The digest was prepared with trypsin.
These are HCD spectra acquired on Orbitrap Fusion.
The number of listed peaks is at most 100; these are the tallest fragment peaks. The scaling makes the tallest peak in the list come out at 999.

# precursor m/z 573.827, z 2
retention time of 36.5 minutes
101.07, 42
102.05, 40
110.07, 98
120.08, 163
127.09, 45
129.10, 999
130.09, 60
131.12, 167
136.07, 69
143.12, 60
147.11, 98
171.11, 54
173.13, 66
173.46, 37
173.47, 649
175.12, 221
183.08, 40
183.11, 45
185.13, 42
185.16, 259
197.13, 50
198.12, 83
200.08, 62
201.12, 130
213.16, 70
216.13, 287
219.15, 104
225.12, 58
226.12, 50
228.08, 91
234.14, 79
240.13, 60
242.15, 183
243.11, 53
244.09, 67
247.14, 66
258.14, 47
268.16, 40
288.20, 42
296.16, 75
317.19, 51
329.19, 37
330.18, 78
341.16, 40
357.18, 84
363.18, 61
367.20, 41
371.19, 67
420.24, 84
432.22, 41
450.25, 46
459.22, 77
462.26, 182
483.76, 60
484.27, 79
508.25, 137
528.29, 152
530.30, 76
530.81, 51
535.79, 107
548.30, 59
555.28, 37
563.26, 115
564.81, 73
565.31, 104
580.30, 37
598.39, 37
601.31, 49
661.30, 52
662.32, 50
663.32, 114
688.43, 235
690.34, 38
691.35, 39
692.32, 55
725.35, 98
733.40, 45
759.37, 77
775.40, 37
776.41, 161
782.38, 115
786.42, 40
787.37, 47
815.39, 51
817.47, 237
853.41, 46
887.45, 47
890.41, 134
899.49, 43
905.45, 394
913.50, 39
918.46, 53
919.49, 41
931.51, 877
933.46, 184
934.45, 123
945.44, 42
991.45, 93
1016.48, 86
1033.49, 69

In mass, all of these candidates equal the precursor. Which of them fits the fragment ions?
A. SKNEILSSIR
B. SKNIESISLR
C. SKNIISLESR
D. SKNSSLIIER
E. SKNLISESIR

SKNEILSSIR (A). Matches among the b and y ions: 9 for A, 6 for B, 6 for C, 5 for D and 7 for E.

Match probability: 99%
Fragment annotation: y1 at 175.12 | y2 at 288.20 | y4 at 462.26 | y6 at 688.43 | y7 at 817.47 | y8 at 931.51 | b2 at 216.13 | b3 at 330.18 | b4 at 459.22 | y8-H2O at 913.50 | b2-H2O at 198.12 | precursor-NH3^2 at 565.31 | int. NEI at 357.18 | immonium E at 102.05
Probably mixed in: LQELDQSVSK, 2+, precursor 573.81. Ions: y1 at 147.11 | y2 at 234.14 | b2 at 242.15 | b3 at 371.19 | y4 at 420.24 | y5 at 548.30 | y6 at 663.32 | y7 at 776.41 | y8 at 905.45